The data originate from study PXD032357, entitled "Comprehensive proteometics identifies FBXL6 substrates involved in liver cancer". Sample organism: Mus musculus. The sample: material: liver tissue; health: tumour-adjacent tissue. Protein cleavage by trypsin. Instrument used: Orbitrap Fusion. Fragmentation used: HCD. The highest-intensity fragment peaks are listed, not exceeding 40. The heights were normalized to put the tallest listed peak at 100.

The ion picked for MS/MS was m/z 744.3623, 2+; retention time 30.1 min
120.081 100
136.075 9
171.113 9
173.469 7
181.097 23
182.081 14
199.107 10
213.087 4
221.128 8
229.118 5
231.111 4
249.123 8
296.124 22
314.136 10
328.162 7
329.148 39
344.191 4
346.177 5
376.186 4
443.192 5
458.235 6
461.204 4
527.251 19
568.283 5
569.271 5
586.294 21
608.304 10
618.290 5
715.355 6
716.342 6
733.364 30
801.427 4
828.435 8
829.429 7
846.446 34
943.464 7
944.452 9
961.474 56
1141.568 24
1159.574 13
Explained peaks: 120.081 = F immonium | 136.075 = Y immonium | 171.113 = internal-PT-CO | 181.097 = internal-PT-H2O | 182.081 = y1 | 199.107 = internal-PT | 213.087 = internal-DP | 221.128 = internal-TF-CO | 229.118 = internal-ID | 231.111 = internal-TF-H2O | 249.123 = internal-TF | 296.124 = internal-DPT-H2O | 314.136 = internal-DPT | 329.148 = y2 | 344.191 = b2 | 346.177 = internal-PTF | 376.186 = internal-FID | 458.235 = b3 | 461.204 = internal-DPTF | 527.251 = y4 | 568.283 = b5-H2O | 569.271 = b5-NH3 | 586.294 = b5 | 715.355 = b6-H2O | 716.342 = b6-NH3 | 733.364 = b6 | 828.435 = b7-H2O | 846.446 = b7 | 943.464 = b8-H2O | 944.452 = b8-NH3 | 961.474 = b8 | 1141.568 = b10-H2O | 1159.574 = b10
Suggested sequence: K[GG]TNGAFIDPTFY (prob. 0.99)
Mods: a diglycine remnant of ubiquitin on K1 | Monoisotopic mass: 1486.7092 Da | Matched intensity: 92% | Cleavages seen: 8 of 11 | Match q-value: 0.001 | Precursor neutral mass: 1486.710 Da | Cleavage: one end was not made by the enzyme | Order not fixed by the main ion series: K1-T2, G4-A5, P9-T10